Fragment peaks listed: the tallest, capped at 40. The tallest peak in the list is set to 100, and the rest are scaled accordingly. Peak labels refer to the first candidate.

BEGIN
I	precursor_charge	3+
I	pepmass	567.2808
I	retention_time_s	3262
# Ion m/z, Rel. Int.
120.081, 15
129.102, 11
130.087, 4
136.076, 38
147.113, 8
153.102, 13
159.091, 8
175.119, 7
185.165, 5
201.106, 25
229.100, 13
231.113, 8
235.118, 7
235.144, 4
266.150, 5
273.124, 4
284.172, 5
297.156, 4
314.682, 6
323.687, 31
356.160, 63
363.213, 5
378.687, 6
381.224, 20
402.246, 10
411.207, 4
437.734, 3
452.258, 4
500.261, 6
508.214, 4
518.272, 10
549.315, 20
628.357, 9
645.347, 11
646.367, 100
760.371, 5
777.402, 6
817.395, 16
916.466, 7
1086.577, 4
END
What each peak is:
  136.076 Imm-Y
  159.091 Imm-W
  175.119 y1
  402.246 y3
  645.347 y5
  760.371 y6
  817.395 y7
  916.466 y8
  1086.577 y10
Peptide call: YPSEHGIVGDGWLNR
Est. probability: 99%
Lower-ranked matches: none found
PTMs: none
Theoretical neutral mass: 1698.8114 Da
Error: +5.4 ppm
Bond coverage: 7 of 14
From protein: Type I phosphodiesterase/nucleotide pyrophosphatase family protein (MXAN_4303, Q1D4E5)
Species: Myxococcus xanthus
Measured neutral mass: 1698.821 Da
Stretches of unproven order: Y1-H5, G6-I7, G11-W12, L13-N14

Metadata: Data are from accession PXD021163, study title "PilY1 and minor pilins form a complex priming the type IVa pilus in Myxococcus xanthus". Taxon: Myxococcus xanthus DK 1622. The sample: strain: DK1622 derivative. Proteins were digested with trypsin. Data acquired on Q Exactive.